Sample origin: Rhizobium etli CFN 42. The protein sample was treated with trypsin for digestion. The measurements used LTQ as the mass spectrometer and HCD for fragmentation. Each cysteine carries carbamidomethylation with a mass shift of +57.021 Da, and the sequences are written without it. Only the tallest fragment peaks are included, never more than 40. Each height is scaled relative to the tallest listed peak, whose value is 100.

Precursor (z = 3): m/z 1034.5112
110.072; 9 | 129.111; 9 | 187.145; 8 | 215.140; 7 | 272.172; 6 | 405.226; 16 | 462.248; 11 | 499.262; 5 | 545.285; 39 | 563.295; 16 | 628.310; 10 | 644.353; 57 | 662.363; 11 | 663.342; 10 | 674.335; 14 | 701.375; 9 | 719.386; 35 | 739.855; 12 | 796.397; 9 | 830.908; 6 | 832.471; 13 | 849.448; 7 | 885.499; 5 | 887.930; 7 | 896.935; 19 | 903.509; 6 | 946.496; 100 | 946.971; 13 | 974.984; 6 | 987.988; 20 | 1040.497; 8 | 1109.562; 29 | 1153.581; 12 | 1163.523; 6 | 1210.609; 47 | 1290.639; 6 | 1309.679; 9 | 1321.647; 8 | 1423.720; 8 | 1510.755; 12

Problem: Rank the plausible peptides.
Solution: TLFHEFGHALHGMLSNVTYPSVSGTGVSR (very strong, 99%)

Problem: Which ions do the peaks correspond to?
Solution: 110.072 is immonium H; 187.145 is a(2); 215.140 is b(2); 628.310 is b(5); 663.342 is y(7); 674.335 is b(12)^2+; 739.855 is b(13)^2+; 796.397 is b(14)^2+; 830.908 is b(15)-H2O^2+; 849.448 is y(9); 887.930 is b(16)-H2O^2+; 896.935 is b(16)^2+; 946.496 is y(10); 974.984 is y(19)^2+; 987.988 is b(18)-H2O^2+; 1040.497 is b(9); 1109.562 is y(11); 1153.581 is b(10); 1210.609 is y(12); 1290.639 is b(11); 1309.679 is y(13); 1423.720 is y(14); 1510.755 is y(15)

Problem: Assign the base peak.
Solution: The ion y(10) accounts for m/z 946.496: the last 10 residues (PSVSGTGVSR), charge 1+.

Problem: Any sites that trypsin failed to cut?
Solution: Missed sites: 0.

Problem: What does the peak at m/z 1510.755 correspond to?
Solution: mz=1510.755; ion=y(15); description=the last 15 residues (SNVTYPSVSGTGVSR), charge 1+